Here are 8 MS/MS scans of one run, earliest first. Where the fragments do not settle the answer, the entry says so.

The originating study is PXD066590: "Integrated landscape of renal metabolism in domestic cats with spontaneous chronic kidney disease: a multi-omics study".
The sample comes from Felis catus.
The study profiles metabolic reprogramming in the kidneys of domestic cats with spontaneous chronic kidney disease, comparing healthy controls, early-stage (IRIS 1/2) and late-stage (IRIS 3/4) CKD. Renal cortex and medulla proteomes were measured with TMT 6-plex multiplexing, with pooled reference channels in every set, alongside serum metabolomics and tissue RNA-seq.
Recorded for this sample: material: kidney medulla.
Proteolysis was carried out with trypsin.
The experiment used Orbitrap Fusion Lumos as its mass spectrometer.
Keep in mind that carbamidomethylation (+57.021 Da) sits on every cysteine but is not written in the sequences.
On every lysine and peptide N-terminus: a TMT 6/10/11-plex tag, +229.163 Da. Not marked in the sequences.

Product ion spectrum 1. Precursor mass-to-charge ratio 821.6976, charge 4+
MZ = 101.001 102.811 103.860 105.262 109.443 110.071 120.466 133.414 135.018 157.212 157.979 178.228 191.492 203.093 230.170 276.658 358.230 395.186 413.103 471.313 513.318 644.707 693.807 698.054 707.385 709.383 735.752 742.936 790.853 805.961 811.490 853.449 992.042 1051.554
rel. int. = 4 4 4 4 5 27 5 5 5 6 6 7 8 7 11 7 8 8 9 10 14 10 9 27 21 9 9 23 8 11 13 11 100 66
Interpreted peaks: 513.318: y4; 853.449: y7; 1051.554: y9; 358.230: b1; 471.313: b2; 811.490: b6; 805.961: b11++; 992.042: b15++; 707.385: b16+++; 110.071: H immonium; 230.170: tag ion
Top hit: QLPTAAPDKTEVTGDHIPTPQDLPQR (90%)

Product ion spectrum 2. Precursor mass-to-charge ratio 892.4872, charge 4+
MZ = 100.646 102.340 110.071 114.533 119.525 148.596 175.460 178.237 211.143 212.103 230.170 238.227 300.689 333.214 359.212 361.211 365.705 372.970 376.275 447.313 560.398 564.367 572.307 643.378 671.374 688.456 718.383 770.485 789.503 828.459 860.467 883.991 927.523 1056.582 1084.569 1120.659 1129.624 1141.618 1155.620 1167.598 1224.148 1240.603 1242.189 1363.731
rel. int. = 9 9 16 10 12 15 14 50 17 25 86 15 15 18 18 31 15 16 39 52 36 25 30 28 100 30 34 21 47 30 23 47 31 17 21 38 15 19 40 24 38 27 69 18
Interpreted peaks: 376.275: y1; 447.313: y2; 560.398: y3; 688.456: y4; 789.503: y5; 1120.659: y8; 1242.189: y18++; 828.459: y18+++; 361.211: b1; 572.307: b3; 671.374: b4; 1084.569: b8; 927.523: b13++; 1155.620: b17++; 1224.148: b18++; 333.214: a1; 643.378: a4; 212.103: internal PN; 770.485: internal PAIMK; 110.071: H immonium; 230.170: tag ion
Top hit: MPNVPSTQPAIMKPTEEHPAYTQIAK (90%)

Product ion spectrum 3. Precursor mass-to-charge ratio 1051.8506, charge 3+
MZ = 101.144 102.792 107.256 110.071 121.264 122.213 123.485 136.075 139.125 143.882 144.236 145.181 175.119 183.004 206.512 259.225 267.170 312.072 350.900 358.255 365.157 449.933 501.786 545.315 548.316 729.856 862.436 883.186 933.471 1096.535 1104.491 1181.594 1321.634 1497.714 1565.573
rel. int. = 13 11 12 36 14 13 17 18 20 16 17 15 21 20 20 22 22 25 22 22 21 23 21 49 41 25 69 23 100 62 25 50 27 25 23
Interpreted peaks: 175.119: y1; 548.316: y4; 1181.594: y11; 545.315: b3; 862.436: b6; 933.471: b7; 1096.535: b8; 1321.634: b10; 729.856: b11++; 110.071: H immonium; 136.075: Y immonium
Top hit: SLDSTEAYPQHAQSLDGTMGSSIPLYR (90%)

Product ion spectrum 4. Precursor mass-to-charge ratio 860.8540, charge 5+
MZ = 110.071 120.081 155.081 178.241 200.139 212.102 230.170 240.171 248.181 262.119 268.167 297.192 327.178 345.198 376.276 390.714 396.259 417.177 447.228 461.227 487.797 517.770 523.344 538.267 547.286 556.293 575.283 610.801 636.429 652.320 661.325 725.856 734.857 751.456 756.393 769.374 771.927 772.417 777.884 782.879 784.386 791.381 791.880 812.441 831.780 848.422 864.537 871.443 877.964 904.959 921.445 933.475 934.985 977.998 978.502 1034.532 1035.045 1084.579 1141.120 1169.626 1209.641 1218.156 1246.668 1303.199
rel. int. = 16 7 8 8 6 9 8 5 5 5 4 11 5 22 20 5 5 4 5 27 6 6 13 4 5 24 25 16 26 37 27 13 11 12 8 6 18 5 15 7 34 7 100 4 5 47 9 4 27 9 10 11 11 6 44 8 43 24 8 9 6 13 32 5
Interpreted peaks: 376.276: y1; 523.344: y2; 636.429: y3; 751.456: y4; 864.537: y5; 771.927: y10++; 877.964: y12++; 934.985: y13++; 978.502: y14++; 1035.045: y15++; 1084.579: y16++; 1141.120: y17++; 1169.626: y18++; 1218.156: y19++; 812.441: y19+++; 1246.668: y20++; 1303.199: y21++; 345.198: b1; 556.293: b3; 784.386: b5; 921.445: b6; 461.227: b6++; 1034.532: b7; 517.770: b7++; 575.283: b8++; 610.801: b9++; 661.325: b10++; 734.857: b11++; 791.880: b12++; 848.422: b13++; 904.959: b14++; 933.475: b15++; 487.797: y6-H2O++; 1209.641: y19-NH3++; 652.320: b10-H2O++; 725.856: b11-H2O++; 782.879: b12-H2O++; 756.393: a5; 155.081: internal GP; 212.102: internal PN; 262.119: internal FN; 268.167: internal IGP; 110.071: H immonium; 120.081: F immonium; 230.170: tag ion
Top hit: DPNPMHIDATFNIIGPGLVLSNPDRPCHQIDLFK (99%)

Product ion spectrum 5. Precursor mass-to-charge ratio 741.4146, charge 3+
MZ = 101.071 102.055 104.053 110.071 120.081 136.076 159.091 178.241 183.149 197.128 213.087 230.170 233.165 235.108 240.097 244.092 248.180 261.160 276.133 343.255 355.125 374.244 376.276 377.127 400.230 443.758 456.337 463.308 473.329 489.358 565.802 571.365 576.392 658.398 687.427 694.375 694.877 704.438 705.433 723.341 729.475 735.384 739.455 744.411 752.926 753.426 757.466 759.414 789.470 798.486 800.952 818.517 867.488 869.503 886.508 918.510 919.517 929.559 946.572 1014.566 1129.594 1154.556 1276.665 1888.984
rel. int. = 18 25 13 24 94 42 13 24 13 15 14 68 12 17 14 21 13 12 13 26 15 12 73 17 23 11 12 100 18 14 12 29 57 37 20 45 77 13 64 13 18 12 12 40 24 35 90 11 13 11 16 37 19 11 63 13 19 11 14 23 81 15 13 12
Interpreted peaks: 376.276: y1; 463.308: y2; 576.392: y3; 705.433: y4; 818.517: y5; 946.572: y6; 343.255: b1; 456.337: b2; 571.365: b3; 658.398: b4; 757.466: b5; 886.508: b6; 1014.566: b7; 1129.594: b8; 1276.665: b9; 687.427: y4-H2O; 929.559: y6-NH3; 739.455: b5-H2O; 729.475: a5; 244.092: internal QD; 276.133: internal FQ; 101.071: Q immonium; 102.055: E immonium; 120.081: F immonium; 230.170: tag ion
Top hit: LLDSVEQDFQLEISK (99%)

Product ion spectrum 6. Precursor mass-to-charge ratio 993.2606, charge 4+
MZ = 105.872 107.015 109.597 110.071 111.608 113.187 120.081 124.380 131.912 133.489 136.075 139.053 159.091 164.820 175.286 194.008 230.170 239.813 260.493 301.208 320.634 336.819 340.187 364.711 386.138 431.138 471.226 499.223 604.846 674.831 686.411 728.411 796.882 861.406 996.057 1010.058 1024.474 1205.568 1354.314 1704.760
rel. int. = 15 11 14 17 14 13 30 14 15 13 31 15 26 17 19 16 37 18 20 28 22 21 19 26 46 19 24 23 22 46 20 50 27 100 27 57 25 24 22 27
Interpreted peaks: 861.406: y8; 301.208: b1; 728.411: b5; 1010.058: b14++; 340.187: internal PEL; 120.081: F immonium; 159.091: W immonium; 230.170: tag ion
Top hit: AIANECQANFISIKGPELLTM[Oxidation]WFGESEANVR (60%)

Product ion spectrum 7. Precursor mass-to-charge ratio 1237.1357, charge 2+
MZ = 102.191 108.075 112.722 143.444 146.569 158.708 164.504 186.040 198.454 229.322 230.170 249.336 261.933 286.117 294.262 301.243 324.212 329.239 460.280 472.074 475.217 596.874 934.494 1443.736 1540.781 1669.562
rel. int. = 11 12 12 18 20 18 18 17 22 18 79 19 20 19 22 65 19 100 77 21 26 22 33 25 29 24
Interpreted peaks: 329.239: b1; 460.280: b2; 934.494: b6; 301.243: a1; 475.217: internal PYVD; 230.170: tag ion
Top hit: VMPYVDILFGNETEAATFAR (60%)

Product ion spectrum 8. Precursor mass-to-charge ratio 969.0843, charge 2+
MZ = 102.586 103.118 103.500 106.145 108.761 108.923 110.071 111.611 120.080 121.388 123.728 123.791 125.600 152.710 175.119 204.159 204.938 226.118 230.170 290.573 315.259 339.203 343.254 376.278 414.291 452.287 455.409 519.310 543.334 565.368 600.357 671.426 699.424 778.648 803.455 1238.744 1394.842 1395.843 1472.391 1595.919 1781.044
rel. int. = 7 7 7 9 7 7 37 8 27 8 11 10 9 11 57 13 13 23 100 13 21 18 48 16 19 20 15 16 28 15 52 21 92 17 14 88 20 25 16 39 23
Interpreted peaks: 175.119: y1; 1238.744: y11; 1394.842: y13; 343.254: b1; 414.291: b2; 543.334: b3; 600.357: b4; 699.424: b5; 315.259: a1; 671.426: a5; 226.118: internal PQ; 339.203: internal PQL; 452.287: internal PQLL; 565.368: internal PQLLI; 230.170: tag ion; 1395.843: y13 13C
Top hit: IAEGVPQLLIVLTADR (90%)